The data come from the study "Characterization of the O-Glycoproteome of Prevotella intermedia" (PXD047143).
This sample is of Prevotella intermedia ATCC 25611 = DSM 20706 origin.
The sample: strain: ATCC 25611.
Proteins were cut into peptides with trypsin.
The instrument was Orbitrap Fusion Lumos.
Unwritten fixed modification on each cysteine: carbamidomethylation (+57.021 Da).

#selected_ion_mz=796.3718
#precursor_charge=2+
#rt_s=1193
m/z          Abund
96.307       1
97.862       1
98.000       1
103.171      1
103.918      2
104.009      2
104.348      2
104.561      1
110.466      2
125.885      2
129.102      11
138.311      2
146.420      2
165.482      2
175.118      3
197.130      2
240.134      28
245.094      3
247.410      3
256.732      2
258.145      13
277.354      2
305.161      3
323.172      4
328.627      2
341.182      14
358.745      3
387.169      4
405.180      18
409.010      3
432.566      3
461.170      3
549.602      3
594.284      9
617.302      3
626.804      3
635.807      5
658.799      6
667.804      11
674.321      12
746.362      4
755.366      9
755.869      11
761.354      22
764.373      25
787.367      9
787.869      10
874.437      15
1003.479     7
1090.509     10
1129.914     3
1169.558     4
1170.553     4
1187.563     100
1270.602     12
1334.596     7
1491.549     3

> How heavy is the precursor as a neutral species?
1590.729 Da. Working: subtract the proton mass 1.00728 from the m/z, then multiply by 2.

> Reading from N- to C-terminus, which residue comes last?
R, arginine.

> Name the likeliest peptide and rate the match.
EKM(ox)PSELSGGEQQR, probability 99%

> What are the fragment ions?
y1 (175.118), b2-H2O (240.134), internal M(ox)P (245.094), b2 (258.145), b3-CH4SO (341.182), b3-H2O (387.169), b3 (405.180), internal M(ox)PSE (461.170), y11^2 (594.284), y5 (617.302), y12-CH4SO^2 (635.807), y12-H2O^2 (658.799), y12^2 (667.804), y6 (674.321), y7 (761.354), precursor-CH4SO^2 (764.373), precursor-H2O^2 (787.367), precursor-H2O^2 13C (787.869), y8 (874.437), y9 (1003.479), y10 (1090.509), y11-H2O (1169.558), y11-H2O 13C (1170.553), y11 (1187.563), y12-CH4SO (1270.602), y12 (1334.596)